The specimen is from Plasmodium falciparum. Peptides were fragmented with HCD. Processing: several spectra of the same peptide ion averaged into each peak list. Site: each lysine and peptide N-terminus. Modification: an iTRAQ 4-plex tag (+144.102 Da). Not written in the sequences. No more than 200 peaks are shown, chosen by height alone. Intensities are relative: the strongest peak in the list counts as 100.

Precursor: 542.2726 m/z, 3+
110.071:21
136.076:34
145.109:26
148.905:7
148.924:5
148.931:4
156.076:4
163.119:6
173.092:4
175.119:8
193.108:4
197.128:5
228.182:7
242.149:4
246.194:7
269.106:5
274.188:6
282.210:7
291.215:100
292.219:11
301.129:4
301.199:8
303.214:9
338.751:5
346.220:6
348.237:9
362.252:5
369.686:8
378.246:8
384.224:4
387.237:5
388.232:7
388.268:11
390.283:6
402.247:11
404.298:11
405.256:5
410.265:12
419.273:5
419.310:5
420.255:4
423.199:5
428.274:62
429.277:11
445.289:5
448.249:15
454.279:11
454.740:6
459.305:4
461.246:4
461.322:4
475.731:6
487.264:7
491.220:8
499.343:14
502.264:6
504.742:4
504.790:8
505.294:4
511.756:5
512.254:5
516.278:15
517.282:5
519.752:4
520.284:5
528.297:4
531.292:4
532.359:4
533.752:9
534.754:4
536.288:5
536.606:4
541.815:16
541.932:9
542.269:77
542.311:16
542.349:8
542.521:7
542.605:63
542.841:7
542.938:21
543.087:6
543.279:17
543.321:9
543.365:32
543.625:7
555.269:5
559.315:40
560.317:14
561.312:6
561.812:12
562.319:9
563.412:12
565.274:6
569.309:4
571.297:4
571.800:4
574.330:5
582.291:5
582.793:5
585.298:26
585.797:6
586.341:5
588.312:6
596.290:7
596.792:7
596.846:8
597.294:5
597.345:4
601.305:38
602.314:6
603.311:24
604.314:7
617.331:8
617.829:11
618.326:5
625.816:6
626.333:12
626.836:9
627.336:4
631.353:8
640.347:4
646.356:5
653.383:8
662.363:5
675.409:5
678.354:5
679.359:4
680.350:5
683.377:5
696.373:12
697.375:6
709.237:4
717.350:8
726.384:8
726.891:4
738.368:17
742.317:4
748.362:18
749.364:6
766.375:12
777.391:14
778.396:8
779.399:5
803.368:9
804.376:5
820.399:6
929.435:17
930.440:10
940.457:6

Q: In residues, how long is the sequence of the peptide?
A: 10 residues.

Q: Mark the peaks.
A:
mz,ion
291.22,y1 +K
428.27,y2 +H
559.32,y3 +M
696.37,y4 +H
511.76,y6^2 +YY
555.27,y7^2 +S
387.24,b2 +EL
516.28,b3 +E
603.31,b4 +S
766.38,b5 +Y
929.44,b6 +Y
533.75,b7^2 +H
274.19,y1-17
410.27,y2-18
678.35,y4-18
585.30,b4-18
748.36,b5-18
542.27,p^3
269.11,int. HM
301.13,int. YH
110.07,imm(H)
136.08,imm(Y)
145.11,tag ion
292.22,y1 M+1
429.28,y2 M+1
512.25,y6^2 M+1
517.28,b3 M+1
560.32,y3 M+1
561.31,y3 M+2
604.31,b4 M+1
679.36,y4-18 M+1
697.38,y4 M+1
749.36,b5-18 M+1
930.44,b6 M+1

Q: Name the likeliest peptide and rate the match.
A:
  ELESYYHMHK: very high, 99%

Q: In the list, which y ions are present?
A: y1, y2, y3, y4, y6 and y7.

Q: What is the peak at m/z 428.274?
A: Peak m/z 428.274 -> y2: the last 2 residues (HK), charge 1+.